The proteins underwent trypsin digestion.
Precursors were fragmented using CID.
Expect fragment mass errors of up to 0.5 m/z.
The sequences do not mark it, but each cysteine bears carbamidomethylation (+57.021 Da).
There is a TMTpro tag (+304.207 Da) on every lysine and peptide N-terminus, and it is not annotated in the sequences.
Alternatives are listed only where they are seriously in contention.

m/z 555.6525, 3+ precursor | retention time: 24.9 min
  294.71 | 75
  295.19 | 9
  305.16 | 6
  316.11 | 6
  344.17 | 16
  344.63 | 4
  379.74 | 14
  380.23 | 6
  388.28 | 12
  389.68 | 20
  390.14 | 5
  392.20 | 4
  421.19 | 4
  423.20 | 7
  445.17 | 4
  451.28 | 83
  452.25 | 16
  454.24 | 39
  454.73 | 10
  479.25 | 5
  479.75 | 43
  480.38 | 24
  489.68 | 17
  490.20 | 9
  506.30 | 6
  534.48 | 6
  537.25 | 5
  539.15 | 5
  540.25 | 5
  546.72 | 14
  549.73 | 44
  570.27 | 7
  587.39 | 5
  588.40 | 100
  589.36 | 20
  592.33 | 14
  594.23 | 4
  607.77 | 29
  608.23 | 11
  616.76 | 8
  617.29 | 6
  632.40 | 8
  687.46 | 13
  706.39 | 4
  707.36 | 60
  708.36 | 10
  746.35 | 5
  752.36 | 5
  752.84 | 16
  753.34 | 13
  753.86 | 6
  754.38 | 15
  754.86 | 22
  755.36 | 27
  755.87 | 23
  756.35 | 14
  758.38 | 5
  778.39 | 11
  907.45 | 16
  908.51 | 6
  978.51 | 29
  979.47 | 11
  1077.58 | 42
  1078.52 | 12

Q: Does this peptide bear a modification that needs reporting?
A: No modifications to list.

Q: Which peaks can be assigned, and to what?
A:
m/z 451.28: y1
m/z 588.40: y2
m/z 294.71: y2^2+
m/z 687.46: y3
m/z 344.17: y3^2+
m/z 758.38: y4
m/z 379.74: y4^2+
m/z 479.75: y6^2+
m/z 537.25: y7^2+
m/z 392.20: b1
m/z 592.33: b3
m/z 707.36: b4
m/z 778.39: b5
m/z 389.68: b5^2+
m/z 907.45: b6
m/z 454.24: b6^2+
m/z 978.51: b7
m/z 489.68: b7^2+
m/z 1077.58: b8
m/z 607.77: b9^2+
m/z 570.27: y2-18
m/z 445.17: b6-18^2+
m/z 549.73: p-18^3+
m/z 452.25: y1 M+1
m/z 589.36: y2 M+1
m/z 708.36: b4 M+1
m/z 908.51: b6 M+1
m/z 979.47: b7 M+1
m/z 1078.52: b8 M+1

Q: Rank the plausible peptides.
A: STVDAEAVHK (prob. 99%)

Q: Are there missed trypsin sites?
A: It has none.

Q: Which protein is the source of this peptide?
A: DNA mismatch repair protein Msh6 (MSH6, P52701), residues 1343 to 1352.

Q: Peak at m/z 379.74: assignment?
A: m/z 379.74 is labelled y4^2+, which refers to the last 4 residues (AVHK), charge 2+.